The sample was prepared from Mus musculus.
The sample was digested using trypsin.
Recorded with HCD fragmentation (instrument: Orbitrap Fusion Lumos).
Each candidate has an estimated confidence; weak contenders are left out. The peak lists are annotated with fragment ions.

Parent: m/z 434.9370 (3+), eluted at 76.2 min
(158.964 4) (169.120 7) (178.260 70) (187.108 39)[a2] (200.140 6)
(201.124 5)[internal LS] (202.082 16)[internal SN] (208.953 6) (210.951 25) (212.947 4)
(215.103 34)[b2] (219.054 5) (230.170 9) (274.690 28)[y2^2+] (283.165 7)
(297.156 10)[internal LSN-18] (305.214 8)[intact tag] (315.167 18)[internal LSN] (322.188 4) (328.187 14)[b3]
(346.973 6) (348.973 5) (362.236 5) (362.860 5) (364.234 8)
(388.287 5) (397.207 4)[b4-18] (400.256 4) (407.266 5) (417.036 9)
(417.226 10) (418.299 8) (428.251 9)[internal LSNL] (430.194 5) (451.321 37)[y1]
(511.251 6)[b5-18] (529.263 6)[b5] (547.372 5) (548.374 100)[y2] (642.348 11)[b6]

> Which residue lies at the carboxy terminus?
Lysine, i.e. K.

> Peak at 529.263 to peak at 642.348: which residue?
The difference is 113.085, which corresponds to leucine or isoleucine (L/I), residue mass 113.084.

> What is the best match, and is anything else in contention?
* DVLSNLIPK(tmtpro) (confidence 99%)

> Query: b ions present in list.
b2, b3, b5 and b6.

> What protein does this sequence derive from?
Citrate synthase, mitochondrial (Cs, Q9CZU6), residues 35 to 43.

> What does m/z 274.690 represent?
The peak at m/z 274.690 is y2^2+: the last 2 residues (PK), charge 2+.

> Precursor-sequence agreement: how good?
The theoretical value, m/z 434.9366, yields a relative error of +0.9 ppm.